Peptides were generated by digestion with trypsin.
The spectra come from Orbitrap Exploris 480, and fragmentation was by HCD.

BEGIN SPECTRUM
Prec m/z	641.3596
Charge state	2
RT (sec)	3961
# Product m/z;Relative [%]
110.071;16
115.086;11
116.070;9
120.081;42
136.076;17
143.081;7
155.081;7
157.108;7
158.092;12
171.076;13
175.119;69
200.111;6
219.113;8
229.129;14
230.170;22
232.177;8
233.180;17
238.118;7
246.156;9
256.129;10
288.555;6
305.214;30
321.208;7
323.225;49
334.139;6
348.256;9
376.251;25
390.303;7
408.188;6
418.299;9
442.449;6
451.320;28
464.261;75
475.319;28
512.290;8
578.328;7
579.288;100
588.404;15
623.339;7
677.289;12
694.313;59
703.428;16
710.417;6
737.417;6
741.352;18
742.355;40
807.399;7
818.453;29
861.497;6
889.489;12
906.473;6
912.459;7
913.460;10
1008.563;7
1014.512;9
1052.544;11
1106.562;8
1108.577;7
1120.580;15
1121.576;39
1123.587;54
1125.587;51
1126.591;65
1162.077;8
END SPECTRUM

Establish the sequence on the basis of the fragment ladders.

With a charge of 2+, the precursor at m/z 641.3596 amounts to 1280.705 Da as a neutral molecule.

In the y series, reading runs from the C-terminus and begins at water plus a proton (19.018):
y1 175.119: +156.101 = R
y2 246.156: +71.037 = A
y4 464.261: +218.105 = possibly A + F
y5 579.288: +115.027 = D
y6 694.313: +115.025 = D
y7 807.399: +113.086 = L/I
y8 906.473: +99.074 = V
Last y ion to MH+: 375.24 = A with the terminal +304.21

Starting from a proton (1.007), the b series reads from the N-terminus:
b1 376.251: +375.244 = A with the terminal +304.21
b2 475.319: +99.068 = V
b3 588.404: +113.085 = L/I
b4 703.428: +115.024 = D
b5 818.453: +115.025 = D
b6 889.489: +71.036 = A
End of the b ladder to MH+ - H2O: 374.21 = a gap that this step does not resolve

Between the cleavages of b 889.489 and y 246.156, by the precursor mass: 147.07 = F

[+304.2071]-AVIDDAFAR, calculated mass 1280.705 Da, is the peptide that was matched. The masses do not tell L from I, so that choice is not read from the ladders.

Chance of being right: 0.99
Marked peaks: 175.12 y1, 246.16 y2, 464.26 y4, 579.29 y5, 694.31 y6, 807.40 y7, 906.47 y8, 376.25 b1, 475.32 b2, 588.40 b3, 703.43 b4, 818.45 b5, 889.49 b6, 157.11 y1-H2O, 158.09 y1-NH3, 229.13 y2-NH3, 677.29 y6-NH3, 348.26 a1, 861.50 a6, 219.11 int(AF), 334.14 int(DAF), 120.08 Imm-F, 305.21 cleaved tag